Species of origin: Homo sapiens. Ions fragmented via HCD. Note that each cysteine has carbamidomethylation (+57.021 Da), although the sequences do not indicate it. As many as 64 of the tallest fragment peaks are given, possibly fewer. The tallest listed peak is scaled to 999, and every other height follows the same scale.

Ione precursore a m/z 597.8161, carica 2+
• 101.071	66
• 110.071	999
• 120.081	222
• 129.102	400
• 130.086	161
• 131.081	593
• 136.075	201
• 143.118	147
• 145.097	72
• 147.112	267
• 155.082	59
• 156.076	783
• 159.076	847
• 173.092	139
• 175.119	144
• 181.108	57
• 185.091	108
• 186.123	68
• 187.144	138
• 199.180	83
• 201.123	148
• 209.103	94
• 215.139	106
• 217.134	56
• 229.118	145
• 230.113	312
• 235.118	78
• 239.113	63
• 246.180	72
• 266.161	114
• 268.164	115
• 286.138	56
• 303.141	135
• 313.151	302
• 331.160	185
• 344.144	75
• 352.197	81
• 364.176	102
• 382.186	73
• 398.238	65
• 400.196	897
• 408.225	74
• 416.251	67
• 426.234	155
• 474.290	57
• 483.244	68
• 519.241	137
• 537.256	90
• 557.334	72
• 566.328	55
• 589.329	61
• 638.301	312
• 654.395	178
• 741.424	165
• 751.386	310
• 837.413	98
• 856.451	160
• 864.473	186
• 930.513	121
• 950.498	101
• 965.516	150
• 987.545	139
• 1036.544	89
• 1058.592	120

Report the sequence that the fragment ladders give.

Precursor m/z 597.8161, charge 2+, neutral mass 1193.618 Da.

The y series goes from the C-terminus, and its starting value is water plus a proton (19.018):
y1 156.076: +137.058 = H
y2 303.141: +147.065 = F
y3 400.196: +97.055 = P
y4 537.256: +137.060 = H
y5 638.301: +101.045 = T
y6 751.386: +113.085 = L/I
y7 864.473: +113.087 = L/I
y8 965.516: +101.043 = T
Beyond the last y ion, up to the whole peptide (MH+): 229.11 = possibly Q + T (order not shown)

b ladder (N-terminus first), start = proton (1.007):
b2 159.076: +158.069 = possibly A + S, or G + T (order not shown)
b3 230.113: +71.037 = A
b4 331.160: +101.047 = T

What the steps support is (158.069 Da)ATLLTHPFH; they leave the rest open. Read L as L or I.

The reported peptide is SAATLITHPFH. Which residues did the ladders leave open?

SA weighs 158.069, for the gap of 158.069.
The peptide's calculated mass is 1193.619 Da.

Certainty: almost certain
Matched peaks: 110.071 = imm H, 120.081 = imm F, 131.081 = a2, 145.097 = int. AT-CO, 155.082 = int. AT-H2O, 156.076 = y1, 159.076 = b2, 173.092 = int. AT, 187.144 = int. TL-CO, 215.139 = int. TL, 230.113 = b3, 235.118 = int. HP, 239.113 = int. TH, 303.141 = y2, 313.151 = b4-H2O, 331.160 = b4, 352.197 = int. ITH, 382.186 = y3-H2O, 400.196 = y3, 426.234 = b5-H2O, 519.241 = y4-H2O, 537.256 = y4, 638.301 = y5, 751.386 = y6, 864.473 = y7, 965.516 = y8